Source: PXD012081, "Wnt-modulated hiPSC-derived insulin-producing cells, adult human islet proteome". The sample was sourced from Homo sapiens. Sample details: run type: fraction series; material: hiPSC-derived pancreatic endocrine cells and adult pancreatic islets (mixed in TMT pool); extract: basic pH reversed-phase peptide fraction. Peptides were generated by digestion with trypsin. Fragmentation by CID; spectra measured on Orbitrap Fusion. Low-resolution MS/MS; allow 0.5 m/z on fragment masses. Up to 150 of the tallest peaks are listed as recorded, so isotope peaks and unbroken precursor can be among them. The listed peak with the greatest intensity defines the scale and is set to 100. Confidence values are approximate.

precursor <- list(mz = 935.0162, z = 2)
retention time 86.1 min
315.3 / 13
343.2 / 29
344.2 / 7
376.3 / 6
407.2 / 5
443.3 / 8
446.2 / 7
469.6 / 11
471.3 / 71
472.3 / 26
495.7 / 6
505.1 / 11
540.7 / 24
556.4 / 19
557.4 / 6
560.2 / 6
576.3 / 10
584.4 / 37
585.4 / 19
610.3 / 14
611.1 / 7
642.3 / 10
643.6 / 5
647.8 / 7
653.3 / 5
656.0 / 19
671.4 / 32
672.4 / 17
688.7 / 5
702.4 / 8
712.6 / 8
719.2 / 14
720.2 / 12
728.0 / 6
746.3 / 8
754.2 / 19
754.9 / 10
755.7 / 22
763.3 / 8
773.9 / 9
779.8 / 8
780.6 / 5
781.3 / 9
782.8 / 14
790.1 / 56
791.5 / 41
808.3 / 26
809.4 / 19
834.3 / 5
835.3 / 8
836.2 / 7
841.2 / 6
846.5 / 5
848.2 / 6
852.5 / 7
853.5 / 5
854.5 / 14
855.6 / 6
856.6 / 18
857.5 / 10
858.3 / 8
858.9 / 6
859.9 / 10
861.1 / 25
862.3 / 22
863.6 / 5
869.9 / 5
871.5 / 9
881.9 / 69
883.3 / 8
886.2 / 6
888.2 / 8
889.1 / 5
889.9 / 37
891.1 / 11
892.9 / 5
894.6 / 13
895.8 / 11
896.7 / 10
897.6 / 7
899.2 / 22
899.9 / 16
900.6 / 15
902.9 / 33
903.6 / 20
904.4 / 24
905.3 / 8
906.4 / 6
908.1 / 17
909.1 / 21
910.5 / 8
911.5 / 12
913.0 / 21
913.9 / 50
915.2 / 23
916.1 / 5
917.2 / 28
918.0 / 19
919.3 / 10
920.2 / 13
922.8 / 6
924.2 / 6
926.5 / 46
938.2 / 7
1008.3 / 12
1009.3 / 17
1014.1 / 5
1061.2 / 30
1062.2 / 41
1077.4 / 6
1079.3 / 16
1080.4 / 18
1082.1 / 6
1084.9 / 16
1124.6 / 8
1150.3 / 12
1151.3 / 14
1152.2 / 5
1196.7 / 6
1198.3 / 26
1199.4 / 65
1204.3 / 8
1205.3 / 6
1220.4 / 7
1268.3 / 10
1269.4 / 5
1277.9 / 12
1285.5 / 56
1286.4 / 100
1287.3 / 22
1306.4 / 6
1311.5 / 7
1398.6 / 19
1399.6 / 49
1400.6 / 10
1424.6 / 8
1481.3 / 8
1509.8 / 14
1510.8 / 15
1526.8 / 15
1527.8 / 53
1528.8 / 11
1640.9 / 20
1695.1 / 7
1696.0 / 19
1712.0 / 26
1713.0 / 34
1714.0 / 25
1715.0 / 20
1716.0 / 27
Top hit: (+229.16)-LQISHEAAAC(+57.02)ITGLR, secure, 99%
Formula: C77[13C]4H138N23[15N]O24S
Monoisotopic mass: 1868.0141 Da
Error: +2.0 ppm
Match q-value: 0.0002
Protein match: ATP-dependent RNA helicase A (DHX9, Q08211)
Location: 1090-1104
Protein's organism: Homo sapiens
Stretches of unproven order: E6-A7, C10-I11, T12-R15
Peak identities:
m/z 446.2: y4
m/z 719.2: y6
m/z 790.1: y7
m/z 861.1: y8
m/z 1061.2: y10
m/z 1198.3: y11
m/z 1285.5: y12
m/z 1398.6: y13
m/z 1526.8: y14
m/z 343.2: b1
m/z 471.3: b2
m/z 584.4: b3
m/z 671.4: b4
m/z 808.3: b5
m/z 1008.3: b7
m/z 1079.3: b8
m/z 653.3: b4-H2O
m/z 919.3: b6-H2O
m/z 920.2: b6-NH3
m/z 443.3: a2
m/z 472.3: b2 M+1
m/z 585.4: b3 M+1
m/z 672.4: b4 M+1